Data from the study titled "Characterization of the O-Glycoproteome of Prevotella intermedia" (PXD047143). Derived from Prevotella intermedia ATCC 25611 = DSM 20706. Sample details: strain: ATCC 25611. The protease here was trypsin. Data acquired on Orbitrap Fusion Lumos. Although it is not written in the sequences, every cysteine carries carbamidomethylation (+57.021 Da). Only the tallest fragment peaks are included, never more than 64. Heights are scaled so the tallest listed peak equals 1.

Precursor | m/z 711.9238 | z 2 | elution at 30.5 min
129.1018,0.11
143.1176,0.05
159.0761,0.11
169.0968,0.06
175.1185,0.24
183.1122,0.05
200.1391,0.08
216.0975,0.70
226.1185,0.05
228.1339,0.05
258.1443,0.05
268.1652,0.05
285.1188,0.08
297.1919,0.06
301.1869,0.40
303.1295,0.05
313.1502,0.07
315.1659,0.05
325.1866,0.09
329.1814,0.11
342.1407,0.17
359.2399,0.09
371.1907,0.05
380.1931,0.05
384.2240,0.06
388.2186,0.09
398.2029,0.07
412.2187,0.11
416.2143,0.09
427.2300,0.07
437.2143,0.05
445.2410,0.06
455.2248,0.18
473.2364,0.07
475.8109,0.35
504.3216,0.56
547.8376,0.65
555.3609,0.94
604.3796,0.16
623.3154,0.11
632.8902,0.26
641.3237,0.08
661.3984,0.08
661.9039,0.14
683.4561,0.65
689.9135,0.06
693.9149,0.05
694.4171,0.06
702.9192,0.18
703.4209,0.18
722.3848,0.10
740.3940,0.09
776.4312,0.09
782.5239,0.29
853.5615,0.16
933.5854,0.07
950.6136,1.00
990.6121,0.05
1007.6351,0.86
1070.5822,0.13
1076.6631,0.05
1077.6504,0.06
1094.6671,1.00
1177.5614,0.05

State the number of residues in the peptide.
15 amino acid residues.

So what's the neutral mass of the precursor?
1421.833 Da, calculated as (m/z − 1.00728) × 2.

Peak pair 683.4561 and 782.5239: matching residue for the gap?
The difference is 99.0678, which corresponds to valine (V), residue mass 99.0684.

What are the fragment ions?
b2 (159.0761), internal PA (169.0968), y1 (175.1185), b3 (216.0975), internal GPA (226.1185), internal GGL (228.1339), internal GLS (258.1443), internal PAV (268.1652), a4 (301.1869), internal SGPA (313.1502), internal GGLS (315.1659), internal GPAV (325.1866), b4 (329.1814), y3 (359.2399), a5 (388.2186), b5-H2O (398.2029), b5 (416.2143), a6 (445.2410), b6-H2O (455.2248), b6 (473.2364), y9 2+ (475.8109), y10 2+ (504.3216), y11 2+ (547.8376), y5 (555.3609), y12 2+ (604.3796), b8-H2O (623.3154), y13 2+ (632.8902), b8 (641.3237), y14 2+ (661.3984), y6 (683.4561), precursor-H2O 2+ (702.9192), precursor-H2O 2+ 13C (703.4209), b9-H2O (722.3848), b9 (740.3940), y7 (782.5239), y8 (853.5615), y9-NH3 (933.5854), y9 (950.6136), y10-NH3 (990.6121), y10 (1007.6351), y11-H2O (1076.6631), y11-NH3 (1077.6504), y11 (1094.6671)

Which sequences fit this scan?
TGGLSGPAVKPVALR (very strong)

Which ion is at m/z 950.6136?
m/z 950.6136 represents y9, namely the last 9 residues (PAVKPVALR), charge 1+.

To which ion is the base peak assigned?
That peak, m/z 1094.6671, is y11: the last 11 residues (SGPAVKPVALR), charge 1+.

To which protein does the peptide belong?
Dihydroorotate dehydrogenase (pyrD, A0A2G9IET6), residues 212 to 226.